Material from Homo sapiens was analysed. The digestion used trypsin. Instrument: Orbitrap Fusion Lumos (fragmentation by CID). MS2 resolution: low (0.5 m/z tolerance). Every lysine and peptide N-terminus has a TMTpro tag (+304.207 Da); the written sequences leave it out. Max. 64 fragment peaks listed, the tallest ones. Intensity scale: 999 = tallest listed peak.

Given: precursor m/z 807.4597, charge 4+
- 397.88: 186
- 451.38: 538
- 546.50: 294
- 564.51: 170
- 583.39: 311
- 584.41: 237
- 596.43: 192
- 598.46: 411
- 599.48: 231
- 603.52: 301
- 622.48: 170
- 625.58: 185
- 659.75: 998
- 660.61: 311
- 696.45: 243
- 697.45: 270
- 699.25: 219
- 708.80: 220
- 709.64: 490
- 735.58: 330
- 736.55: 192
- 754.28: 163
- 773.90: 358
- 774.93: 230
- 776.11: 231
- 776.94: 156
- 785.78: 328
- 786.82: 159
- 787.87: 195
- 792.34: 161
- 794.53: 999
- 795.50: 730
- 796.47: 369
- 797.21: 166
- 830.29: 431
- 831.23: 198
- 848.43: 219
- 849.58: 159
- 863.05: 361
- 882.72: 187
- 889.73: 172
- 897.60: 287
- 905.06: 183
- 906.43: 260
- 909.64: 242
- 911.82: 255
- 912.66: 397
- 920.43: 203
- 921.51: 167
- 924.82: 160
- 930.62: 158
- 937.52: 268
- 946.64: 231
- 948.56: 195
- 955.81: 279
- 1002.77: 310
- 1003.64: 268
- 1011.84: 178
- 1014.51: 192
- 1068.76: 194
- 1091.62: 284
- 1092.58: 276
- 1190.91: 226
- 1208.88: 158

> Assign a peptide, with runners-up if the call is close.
{"AVFLLQNNLVELYSLNPSLPTPQPVR": 0.99}

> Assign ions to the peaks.
397.88 = y(7)(2+) | 596.43 = y(5) | 603.52 = y(11)(2+) | 622.48 = b(3) | 697.45 = y(6) | 735.58 = b(4) | 736.55 = b(4) 13C | 794.53 = y(7) | 848.43 = b(5) | 906.43 = y(16)(2+) | 911.82 = b(13)(2+) | 955.81 = y(17)(2+) | 1002.77 = b(15)-H2O(2+) | 1011.84 = b(15)(2+) | 1068.76 = b(16)(2+) | 1091.62 = y(10)